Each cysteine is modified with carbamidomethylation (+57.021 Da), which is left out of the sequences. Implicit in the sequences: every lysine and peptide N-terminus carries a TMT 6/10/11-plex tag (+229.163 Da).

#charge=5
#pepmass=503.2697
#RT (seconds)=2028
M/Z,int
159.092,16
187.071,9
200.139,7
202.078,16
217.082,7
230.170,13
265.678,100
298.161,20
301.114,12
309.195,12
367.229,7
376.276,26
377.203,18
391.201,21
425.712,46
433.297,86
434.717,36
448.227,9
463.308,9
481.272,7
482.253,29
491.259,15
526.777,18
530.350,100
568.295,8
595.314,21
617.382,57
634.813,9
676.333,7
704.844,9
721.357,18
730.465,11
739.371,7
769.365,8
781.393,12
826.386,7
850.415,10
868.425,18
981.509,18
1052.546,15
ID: HNNWSLATDTGENLLSPGK 99%
Molecular formula: C104[13C]8H176N28[15N]2O35; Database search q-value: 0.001; Observed mass: 2511.312 Da; Order not fixed by the main ion series: T8-D9, T10-L14
Interpreted peaks:
W immonium: 159.092
int GE: 187.071
int TD: 217.082
tag ion: 230.170
y3++: 265.678
b3++: 298.161
int GEN: 301.114
y4++: 309.195
b1: 367.229
y1: 376.276
b4++: 391.201
b5-H2O++: 425.712
y2: 433.297
b5++: 434.717
b2: 481.272
b6-H2O++: 482.253
b6++: 491.259
b7++: 526.777
y3: 530.350
b8-H2O++: 568.295
b3: 595.314
y4: 617.382
b9++: 634.813
b10-H2O++: 676.333
b11-H2O++: 704.844
y5: 730.465
b12-H2O++: 769.365
b4: 781.393
b13-H2O++: 826.386
b5-H2O: 850.415
b5: 868.425
b6: 981.509
b7: 1052.546

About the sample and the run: Species sampled: Chryseobacterium sp. P567. Sample conditions: strain: WX1; material: cells; time: 24 h; medium: doxycycline degradation medium. Protein cleavage by trypsin. Spectra were recorded on Orbitrap Exploris 480 using HCD fragmentation.